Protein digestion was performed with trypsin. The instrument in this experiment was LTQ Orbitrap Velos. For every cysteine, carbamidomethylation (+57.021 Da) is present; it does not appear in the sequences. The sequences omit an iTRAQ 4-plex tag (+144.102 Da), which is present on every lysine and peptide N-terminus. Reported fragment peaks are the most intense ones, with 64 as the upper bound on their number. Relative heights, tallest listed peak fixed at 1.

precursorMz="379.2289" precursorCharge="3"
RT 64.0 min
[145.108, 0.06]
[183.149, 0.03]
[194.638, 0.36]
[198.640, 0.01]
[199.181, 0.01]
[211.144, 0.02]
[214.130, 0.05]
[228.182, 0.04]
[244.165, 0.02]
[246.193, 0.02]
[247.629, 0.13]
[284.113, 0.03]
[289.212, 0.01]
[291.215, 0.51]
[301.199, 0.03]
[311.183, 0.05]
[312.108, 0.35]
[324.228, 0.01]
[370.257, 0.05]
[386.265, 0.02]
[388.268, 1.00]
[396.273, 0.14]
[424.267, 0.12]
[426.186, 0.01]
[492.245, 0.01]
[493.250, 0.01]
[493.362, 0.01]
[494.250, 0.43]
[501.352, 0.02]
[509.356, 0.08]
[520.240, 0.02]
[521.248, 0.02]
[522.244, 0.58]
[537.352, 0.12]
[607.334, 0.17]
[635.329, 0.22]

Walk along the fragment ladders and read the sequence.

For precursor m/z 379.2289 and charge 3+: neutral mass 1134.665 Da.

y series (read from the C-terminus; start 19.018, water plus a proton):
y1 291.215: +272.197 = K(+144.10)
y2 388.268: +97.053 = P
y3 501.352: +113.084 = L/I
Between the last y ion and the whole peptide (MH+): 634.32 = a gap that this step does not resolve

Stepping through the b ions from the N-terminus, beginning from a proton (1.007):
b1 312.108: +311.101 = S(+79.97) with the terminal +144.10
b3 522.244: +210.136 = a gap that fits L/I + P (order open)
b4 635.329: +113.085 = L/I
From the last b ion to the whole peptide (MH+ - H2O): 482.33 = a gap that this step does not resolve

That gives S(+79.97)[210.136 Da]LLPK; these steps do not settle the rest. Read L as L or I.

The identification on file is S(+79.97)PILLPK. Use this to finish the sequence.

210.136 = PI (calculated 210.137)
The peptide's calculated mass is 1134.666 Da.

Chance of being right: 99%
Fragment matches:
mz,ion
388.268,y2
522.244,b3
291.215,y1
494.250,a3
194.638,y2 2+
312.108,b1
635.329,b4
607.334,a4
537.352,b4-H3PO4
424.267,b3-H3PO4
145.108,whole tag
370.257,y2-H2O
311.183,b2-H3PO4
183.149,internal-PI-CO
284.113,a1
501.352,y3
211.144,internal-PI
324.228,internal-PIL